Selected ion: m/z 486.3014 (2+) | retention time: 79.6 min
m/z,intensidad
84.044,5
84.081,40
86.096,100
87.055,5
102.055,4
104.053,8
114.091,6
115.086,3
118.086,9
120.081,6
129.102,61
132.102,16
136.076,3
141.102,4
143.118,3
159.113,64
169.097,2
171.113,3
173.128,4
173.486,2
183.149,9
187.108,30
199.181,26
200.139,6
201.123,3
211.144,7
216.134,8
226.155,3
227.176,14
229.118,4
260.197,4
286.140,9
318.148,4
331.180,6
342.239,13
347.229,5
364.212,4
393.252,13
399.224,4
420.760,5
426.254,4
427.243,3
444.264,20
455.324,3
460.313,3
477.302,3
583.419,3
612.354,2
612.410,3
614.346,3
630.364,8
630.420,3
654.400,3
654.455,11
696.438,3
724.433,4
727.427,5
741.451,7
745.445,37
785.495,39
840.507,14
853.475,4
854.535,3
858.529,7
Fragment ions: 132.102: y1 +L, 342.239: y3 +PL, 455.324: y4 +I, 583.419: y5 +K, 654.455: y6 +A, 785.495: y7 +M, 393.252: y7^2, 187.108: b2 +SV, 318.148: b3 +M, 630.364: b6 +AKI, 364.212: b7^2 +P, 840.507: b8 +L, 114.091: y1-H2O, 227.176: y2-H2O, 169.097: b2-H2O, 612.354: b6-H2O, 159.113: a2, 477.302: prec-H2O^2, 183.149: int IP-CO, 200.139: int AK, 211.144: int IP, 331.180: int MAK, 444.264: int MAKI, 84.081: imm(K-NH3), 86.096: imm(L/I), 104.053: imm(M)
Peptide call: SVMAKIPLL [very high, 99%]
Mods: none
Intensity explained: 62%
Cleavages seen: 7 of 8
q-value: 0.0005
Organism: Homo sapiens

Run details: Sample species: Homo sapiens. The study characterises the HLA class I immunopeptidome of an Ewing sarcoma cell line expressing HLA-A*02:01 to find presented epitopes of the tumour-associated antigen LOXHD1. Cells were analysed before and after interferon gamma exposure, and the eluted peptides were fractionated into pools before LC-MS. Recorded for this sample: run type: fraction series; strain: SK-N-MC expressing HLA-A*02:01; material: cells; health: Ewing sarcoma; treatment: interferon gamma; dose: 100 IU/mL; time: 24 h; extract: HLA class I peptides (bb7.2 immunoprecipitation); fraction: 10. Protease digestion: not performed. Spectra were recorded on Orbitrap Fusion using HCD fragmentation.